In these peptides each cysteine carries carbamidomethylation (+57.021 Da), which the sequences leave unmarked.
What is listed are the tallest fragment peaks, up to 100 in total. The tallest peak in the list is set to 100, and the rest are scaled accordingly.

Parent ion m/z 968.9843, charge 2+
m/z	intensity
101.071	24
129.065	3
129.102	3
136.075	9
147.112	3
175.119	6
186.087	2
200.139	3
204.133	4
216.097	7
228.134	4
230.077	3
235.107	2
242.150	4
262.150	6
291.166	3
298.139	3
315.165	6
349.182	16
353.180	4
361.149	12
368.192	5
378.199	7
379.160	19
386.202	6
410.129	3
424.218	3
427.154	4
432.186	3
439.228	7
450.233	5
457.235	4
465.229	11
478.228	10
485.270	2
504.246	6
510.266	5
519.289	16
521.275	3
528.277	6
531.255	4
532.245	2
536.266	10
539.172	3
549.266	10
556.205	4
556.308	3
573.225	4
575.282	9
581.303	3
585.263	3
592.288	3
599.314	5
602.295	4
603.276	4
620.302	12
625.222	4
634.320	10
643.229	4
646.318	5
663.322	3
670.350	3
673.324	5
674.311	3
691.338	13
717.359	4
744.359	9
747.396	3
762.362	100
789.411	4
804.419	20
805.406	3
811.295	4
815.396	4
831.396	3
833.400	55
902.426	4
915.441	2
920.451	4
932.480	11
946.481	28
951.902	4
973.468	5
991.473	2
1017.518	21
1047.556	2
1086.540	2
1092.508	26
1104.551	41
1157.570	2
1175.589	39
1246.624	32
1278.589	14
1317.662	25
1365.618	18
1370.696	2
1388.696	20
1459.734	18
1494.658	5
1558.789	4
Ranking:
#1 YSQVAAAAASALAPEASSSGK [0.99]
Molecular formula: C82H133N23O31; Theoretical neutral mass: 1935.9538 Da; Precursor mass error: +0.1 ppm; Share of listed intensity explained: 53%; Bonds covered: 14 of 20; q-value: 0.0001; Protein: CS domain-containing protein (AXG93_4697s1080, A0A176VQ92); Position in protein: 28-48; Protein's organism: Marchantia polymorpha; Precursor neutral mass: 1935.954 Da; Residues whose order the peaks leave open: Y1-Q3, A8-S10, L12-A13, P14-E15
Marked peaks: {"101.071": "imm. Q", "129.102": "y1-H2O", "136.075": "imm. Y", "147.112": "y1", "200.139": "internal QV-CO", "204.133": "y2", "216.097": "internal SQ", "228.134": "internal QV", "242.150": "internal VAA", "291.166": "y3", "298.139": "internal APE", "315.165": "internal SQV", "361.149": "b3-H2O", "378.199": "y4", "379.160": "b3", "386.202": "internal SQVA", "450.233": "a4", "465.229": "y5", "478.228": "b4", "531.255": "b5-H2O", "536.266": "y6", "549.266": "b5", "602.295": "b6-H2O", "603.276": "b6-NH3", "620.302": "b6", "673.324": "b7-H2O", "674.311": "b7-NH3", "691.338": "b7", "744.359": "b8-H2O", "762.362": "y8", "815.396": "b9-H2O", "902.426": "b10-H2O", "920.451": "b10", "946.481": "y10", "973.468": "b11-H2O", "991.473": "b11", "1017.518": "y11", "1157.570": "y13-H2O", "1246.624": "y14", "1317.662": "y15", "1370.696": "y16-H2O", "1388.696": "y16", "1459.734": "y17", "1558.789": "y18"}

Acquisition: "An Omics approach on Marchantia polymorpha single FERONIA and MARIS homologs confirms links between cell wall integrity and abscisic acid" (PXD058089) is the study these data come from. Organism(s): Marchantia polymorpha. Sample conditions: run type: fraction series; material: thallus with rhizoids; pooled conditions: Tak-1, Tak-2, Mpfer-1, Mpmri-1; extract: strong cation exchange fractionation; fraction: SCX fraction 5. The enzyme used for digestion was trypsin. Fragmentation by HCD; spectra measured on Q Exactive Plus.